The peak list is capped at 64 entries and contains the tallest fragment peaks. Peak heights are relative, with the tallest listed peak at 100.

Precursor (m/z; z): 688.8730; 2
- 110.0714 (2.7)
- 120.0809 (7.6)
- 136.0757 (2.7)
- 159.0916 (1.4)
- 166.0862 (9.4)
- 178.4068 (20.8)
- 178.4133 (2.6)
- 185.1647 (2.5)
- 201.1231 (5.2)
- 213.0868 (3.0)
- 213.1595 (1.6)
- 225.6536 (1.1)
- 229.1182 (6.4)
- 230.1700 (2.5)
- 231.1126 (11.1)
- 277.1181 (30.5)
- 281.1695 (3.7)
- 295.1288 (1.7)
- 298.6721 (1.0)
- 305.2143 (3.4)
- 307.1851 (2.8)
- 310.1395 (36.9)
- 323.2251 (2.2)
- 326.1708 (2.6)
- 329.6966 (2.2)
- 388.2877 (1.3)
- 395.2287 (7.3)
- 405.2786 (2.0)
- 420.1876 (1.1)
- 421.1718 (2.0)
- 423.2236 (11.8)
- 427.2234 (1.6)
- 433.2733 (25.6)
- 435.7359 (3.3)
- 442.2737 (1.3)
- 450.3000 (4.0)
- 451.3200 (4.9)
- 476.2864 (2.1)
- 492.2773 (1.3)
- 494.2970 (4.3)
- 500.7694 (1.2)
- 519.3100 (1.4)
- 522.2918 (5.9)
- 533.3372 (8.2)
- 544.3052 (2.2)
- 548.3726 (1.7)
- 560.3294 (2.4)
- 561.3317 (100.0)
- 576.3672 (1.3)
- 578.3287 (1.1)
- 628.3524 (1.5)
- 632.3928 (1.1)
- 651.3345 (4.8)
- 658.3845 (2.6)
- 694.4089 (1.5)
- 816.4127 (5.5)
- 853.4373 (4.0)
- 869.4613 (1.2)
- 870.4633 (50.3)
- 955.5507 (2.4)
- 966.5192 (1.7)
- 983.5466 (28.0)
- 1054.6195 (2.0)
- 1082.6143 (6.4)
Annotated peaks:
166.0862,y(1)
295.1288,y(2)
816.4127,y(7)
433.2733,b(1)
561.3317,b(2)
658.3845,b(3)
870.4633,b(5)
983.5466,b(6)
1082.6143,b(7)
277.1181,y(2)-18
544.3052,b(2)-17
853.4373,b(5)-17
966.5192,b(6)-17
405.2786,a(1)
533.3372,a(2)
955.5507,a(6)
1054.6195,a(7)
185.1647,internal LV-28
201.1231,internal DL-28
213.0868,internal PD
213.1595,internal LV
229.1182,internal DL
310.1395,internal PPD
326.1708,internal PDL
423.2236,internal PPDL
522.2918,internal PPDLV
651.3345,internal PPDLVE
120.0809,Imm-F
305.2143,intact tag
Candidate: [TMTpro]-QQPPDLVEF
Estimated confidence: almost certain
Alternatives: none
PTMs: a TMTpro tag on the N-terminus
Precursor error: +0.5 ppm
Matched intensity: 78%
Bonds covered: 7 of 8
Protein match: cAMP-dependent protein kinase type II-alpha regulatory subunit (PRKAR2A, P13861)
Residues: 24-32
Organism: Homo sapiens
Precursor neutral mass: 1375.731 Da
Stretches of unproven order: P4-D5

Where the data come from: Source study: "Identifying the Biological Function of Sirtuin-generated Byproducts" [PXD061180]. organism=Homo sapiens. Conditions of this sample: strain: HCT116; material: cell lysate; extract: soluble fraction after 48-58 °C heat gradient; multiplexed treatments: water control, O-acetyl-ADP-ribose, ADP-ribose, nicotinamide, NAD, AMP (1 mM each). Cleaved with trypsin. Precursors were fragmented using HCD; instrument: Orbitrap Fusion Lumos.